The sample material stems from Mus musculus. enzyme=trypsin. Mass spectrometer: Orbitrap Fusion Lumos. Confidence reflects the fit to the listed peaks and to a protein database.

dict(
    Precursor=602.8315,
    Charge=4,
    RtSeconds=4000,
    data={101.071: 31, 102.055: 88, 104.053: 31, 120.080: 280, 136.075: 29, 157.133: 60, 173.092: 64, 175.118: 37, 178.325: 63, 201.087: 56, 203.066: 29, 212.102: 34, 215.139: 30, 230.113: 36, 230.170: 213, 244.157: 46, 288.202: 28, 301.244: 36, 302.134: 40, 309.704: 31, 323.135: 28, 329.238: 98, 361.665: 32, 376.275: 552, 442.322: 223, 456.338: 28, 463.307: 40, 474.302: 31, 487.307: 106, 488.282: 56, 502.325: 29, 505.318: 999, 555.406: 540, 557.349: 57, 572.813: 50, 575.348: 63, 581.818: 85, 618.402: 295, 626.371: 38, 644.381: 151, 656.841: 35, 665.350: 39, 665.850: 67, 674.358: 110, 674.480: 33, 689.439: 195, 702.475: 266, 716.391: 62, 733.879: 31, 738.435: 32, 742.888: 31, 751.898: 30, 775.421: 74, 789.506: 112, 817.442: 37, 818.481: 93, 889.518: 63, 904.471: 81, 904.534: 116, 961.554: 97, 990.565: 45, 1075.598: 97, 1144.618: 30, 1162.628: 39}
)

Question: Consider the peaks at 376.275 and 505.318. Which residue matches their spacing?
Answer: Peak-to-peak difference 129.043; matches glutamate (E), residue mass 129.043.

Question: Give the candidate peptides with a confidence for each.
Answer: [+229.1629]-VLLFSDGNSQGATAEAIEK[+229.1629], secure, 99%

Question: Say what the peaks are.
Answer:
376.275,y_1+
505.318,y_2+
618.402,y_3+
309.704,y_3++
689.439,y_4+
818.481,y_5+
889.518,y_6+
990.565,y_7+
329.238,b_1+
442.322,b_2+
555.406,b_3+
702.475,b_4+
789.506,b_5+
904.534,b_6+
961.554,b_7+
1075.598,b_8+
1162.628,b_9+
487.307,y_2-H2O+
244.157,y_2-H2O++
1144.618,b_9-H2O+
301.244,a_1+
674.480,a_4+
173.092,int(AT)
201.087,int(AE)
203.066,int(SD)
212.102,int(GAT-H2O)
230.113,int(GAT)
302.134,int(TAE)
101.071,imm(Q)
102.055,imm(E)
120.080,imm(F)
230.170,whole tag
Looks chimeric with: [+229.1629]-VVESMQSTLDAEIR [z=3] - y_1+ 175.118, y_2+ 288.202, y_4+ 488.282, b_3+ 557.349, b_4+ 644.381, y_6+ 716.391, b_5+ 775.421, y_7+ 817.442, y_8+ 904.471